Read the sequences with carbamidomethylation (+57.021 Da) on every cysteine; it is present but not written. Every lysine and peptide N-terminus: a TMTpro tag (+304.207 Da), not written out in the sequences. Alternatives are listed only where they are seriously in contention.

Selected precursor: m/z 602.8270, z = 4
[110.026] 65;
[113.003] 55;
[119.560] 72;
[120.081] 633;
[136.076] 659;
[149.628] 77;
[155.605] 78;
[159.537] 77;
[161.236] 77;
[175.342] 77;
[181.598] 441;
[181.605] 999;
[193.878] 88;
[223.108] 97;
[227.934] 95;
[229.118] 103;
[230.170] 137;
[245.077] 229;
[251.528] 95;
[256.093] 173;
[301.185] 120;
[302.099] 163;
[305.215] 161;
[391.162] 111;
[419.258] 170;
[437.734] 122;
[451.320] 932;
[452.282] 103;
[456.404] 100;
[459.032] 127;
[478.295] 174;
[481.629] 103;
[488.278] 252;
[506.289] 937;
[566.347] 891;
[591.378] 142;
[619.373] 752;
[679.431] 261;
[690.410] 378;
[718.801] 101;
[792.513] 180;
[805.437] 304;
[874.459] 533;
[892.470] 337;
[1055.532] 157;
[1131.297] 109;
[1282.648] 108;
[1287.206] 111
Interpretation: GGSLADSYLDEGFLLDK
Estimated confidence: near certain
Could also be: none found
Formula: C96[13C]14H172N20[15N]4O35
Calculated monoisotopic mass: 2407.2768 Da
Precursor error: +0.9 ppm
Explained intensity: 68%
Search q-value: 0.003
From protein: T-complex protein 1 subunit beta (Cct2, P80314)
Neutral mass: 2407.279 Da
Fragment annotation: 451.320 -> y1 +K | 566.347 -> y2 +D | 679.431 -> y3 +L | 792.513 -> y4 +L | 419.258 -> b2 +GG | 506.289 -> b3 +S | 619.373 -> b4 +L | 690.410 -> b5 +A | 805.437 -> b6 +D | 892.470 -> b7 +S | 1055.532 -> b8 +Y | 488.278 -> b3-H2O | 874.459 -> b7-H2O | 478.295 -> a3 | 591.378 -> a4 | 229.118 -> int. LD | 245.077 -> int. DE | 302.099 -> int. DEG | 120.081 -> imm(F) | 136.076 -> imm(Y) | 305.215 -> whole tag

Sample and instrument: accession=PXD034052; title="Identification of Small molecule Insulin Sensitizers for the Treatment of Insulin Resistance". The specimen is from Mus musculus. The sample: multiplex: pooled TMTpro-16plex channels of mixed experimental conditions. Enzyme used for proteolysis: trypsin. For these measurements the instrument was Orbitrap Eclipse and fragmentation was done by HCD.